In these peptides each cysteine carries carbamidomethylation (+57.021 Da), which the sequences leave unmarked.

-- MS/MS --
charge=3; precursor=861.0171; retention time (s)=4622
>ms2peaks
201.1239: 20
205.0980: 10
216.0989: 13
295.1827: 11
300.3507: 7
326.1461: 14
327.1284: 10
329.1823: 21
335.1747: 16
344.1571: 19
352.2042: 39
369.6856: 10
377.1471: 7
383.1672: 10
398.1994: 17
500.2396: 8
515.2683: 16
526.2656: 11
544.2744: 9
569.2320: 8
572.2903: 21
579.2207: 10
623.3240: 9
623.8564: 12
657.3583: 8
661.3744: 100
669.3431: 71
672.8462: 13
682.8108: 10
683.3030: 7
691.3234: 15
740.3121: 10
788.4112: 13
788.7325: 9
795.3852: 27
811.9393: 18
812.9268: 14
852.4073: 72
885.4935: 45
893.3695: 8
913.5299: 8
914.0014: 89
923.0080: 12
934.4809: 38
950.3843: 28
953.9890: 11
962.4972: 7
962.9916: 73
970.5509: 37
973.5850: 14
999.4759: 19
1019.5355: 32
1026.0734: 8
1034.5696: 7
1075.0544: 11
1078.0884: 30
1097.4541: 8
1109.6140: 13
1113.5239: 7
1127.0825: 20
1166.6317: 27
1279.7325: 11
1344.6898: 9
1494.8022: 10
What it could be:
  GFGDGYNGYGGGPGGGNFGGS[Phospho]PGYGGGR[Label:13C(6)] [strong]
PTMs: phosphorylation on S21 and a heavy SILAC label on R28
Molecular formula: C102[13C]6H144N33O40P
Intensity explained: 34%
Taxon: Homo sapiens
Assignments:
- 205.0980: b2
- 295.1827: y3
- 335.1747: y7^2+
- 352.2042: y4
- 369.6856: y8-98^2+
- 377.1471: b4
- 383.1672: PGGGN internal
- 398.1994: y9-98^2+
- 500.2396: y11-98^2+
- 515.2683: y5
- 572.2903: y6
- 579.2207: b6-18
- 669.3431: y7
- 691.3234: y16-98^2+
- 740.3121: y16^2+
- 795.3852: y9-98
- 852.4073: y10-98
- 893.3695: y9
- 950.3843: y10
- 999.4759: y11-98
- 1097.4541: y11
- 1113.5239: y12-98

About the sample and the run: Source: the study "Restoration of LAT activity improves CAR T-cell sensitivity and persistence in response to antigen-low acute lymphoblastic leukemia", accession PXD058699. The biological source of the sample is Homo sapiens. Sample conditions: strain: Jurkat (CD22BBz CAR clone) co-incubated with NALM6; material: cells; time: 15 min co-incubation; extract: phosphopeptides (TiO2 and Fe-NTA enrichment); fraction: high pH fraction 6. Proteins were proteolysed with trypsin. Spectra from Q Exactive HF-X, fragmentation method HCD.